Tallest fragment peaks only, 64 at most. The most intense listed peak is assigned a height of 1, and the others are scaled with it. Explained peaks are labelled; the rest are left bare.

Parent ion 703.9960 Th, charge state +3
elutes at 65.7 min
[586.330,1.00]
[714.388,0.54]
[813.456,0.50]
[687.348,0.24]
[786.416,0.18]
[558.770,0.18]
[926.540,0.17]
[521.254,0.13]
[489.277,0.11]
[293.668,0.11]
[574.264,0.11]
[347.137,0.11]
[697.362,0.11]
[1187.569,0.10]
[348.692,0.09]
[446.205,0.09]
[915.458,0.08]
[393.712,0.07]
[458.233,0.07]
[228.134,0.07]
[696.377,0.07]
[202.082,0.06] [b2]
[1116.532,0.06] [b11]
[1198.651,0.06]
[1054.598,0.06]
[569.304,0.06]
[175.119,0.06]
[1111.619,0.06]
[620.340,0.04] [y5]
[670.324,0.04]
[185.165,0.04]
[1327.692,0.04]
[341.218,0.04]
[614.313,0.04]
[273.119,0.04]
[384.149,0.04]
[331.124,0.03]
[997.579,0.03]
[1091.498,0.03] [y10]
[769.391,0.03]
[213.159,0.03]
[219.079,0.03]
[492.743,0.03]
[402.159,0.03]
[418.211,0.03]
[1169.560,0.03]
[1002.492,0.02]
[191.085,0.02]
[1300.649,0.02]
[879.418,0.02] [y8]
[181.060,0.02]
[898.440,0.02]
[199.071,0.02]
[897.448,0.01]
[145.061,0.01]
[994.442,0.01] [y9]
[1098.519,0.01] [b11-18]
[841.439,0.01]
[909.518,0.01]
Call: SNSVGIQDAFPDGSDPTFQK (highly likely)
Calculated monoisotopic mass: 2108.9651 Da | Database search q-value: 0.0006 | Protein match: AT-rich interactive domain-containing protein 1A (Arid1a, A2BH40) | Residues: 1183-1202 | Measured neutral mass: 2108.966 Da

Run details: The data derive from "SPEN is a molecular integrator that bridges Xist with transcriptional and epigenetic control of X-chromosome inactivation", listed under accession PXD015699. Source organism: Mus musculus. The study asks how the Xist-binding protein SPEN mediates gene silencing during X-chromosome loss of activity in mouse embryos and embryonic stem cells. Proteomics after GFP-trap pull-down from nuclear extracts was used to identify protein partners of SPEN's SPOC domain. The sample: material: nuclear extract; extract: GFP-trap immunoprecipitate. The peptides come from proteins digested with trypsin. MS instrument: Q Exactive HF-X | fragmentation: HCD.